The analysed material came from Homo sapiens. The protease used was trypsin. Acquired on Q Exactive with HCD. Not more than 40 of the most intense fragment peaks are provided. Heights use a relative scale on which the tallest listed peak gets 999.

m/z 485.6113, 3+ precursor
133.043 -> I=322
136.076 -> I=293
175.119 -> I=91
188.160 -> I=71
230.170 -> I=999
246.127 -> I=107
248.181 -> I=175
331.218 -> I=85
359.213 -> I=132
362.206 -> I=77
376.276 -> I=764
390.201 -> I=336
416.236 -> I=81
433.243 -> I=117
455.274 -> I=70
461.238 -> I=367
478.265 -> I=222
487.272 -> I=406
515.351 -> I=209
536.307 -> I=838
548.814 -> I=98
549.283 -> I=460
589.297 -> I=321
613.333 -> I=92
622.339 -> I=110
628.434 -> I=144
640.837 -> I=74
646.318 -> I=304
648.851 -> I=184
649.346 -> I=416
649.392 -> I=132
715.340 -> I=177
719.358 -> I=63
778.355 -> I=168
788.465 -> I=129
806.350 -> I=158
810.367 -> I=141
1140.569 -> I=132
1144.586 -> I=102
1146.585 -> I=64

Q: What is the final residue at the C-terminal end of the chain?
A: Lysine (K).

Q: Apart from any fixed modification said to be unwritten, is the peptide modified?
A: Yes. What should be reported: a TMT 6/10/11-plex tag on the N-terminus, carbamidomethylation on C4 and a TMT 6/10/11-plex tag on K7.

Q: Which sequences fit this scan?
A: (tmt)-EQYC(cam)IRK(tmt)
Est. probability: 95%

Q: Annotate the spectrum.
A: 230.170 = whole tag | 376.276 = y1 | 487.272 = b2 | 133.043 = imm(C(cam)) | 136.076 = imm(Y) | 515.351 = y2-NH3 | 628.434 = y3-NH3 | 810.367 = b4 | 359.213 = b1 | 788.465 = y4-NH3 | 622.339 = a3 | 548.814 = y6++ | 331.218 = a1

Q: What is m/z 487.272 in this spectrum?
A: The ion at m/z 487.272 is b2, corresponding to the first 2 residues (EQ), charge 1+.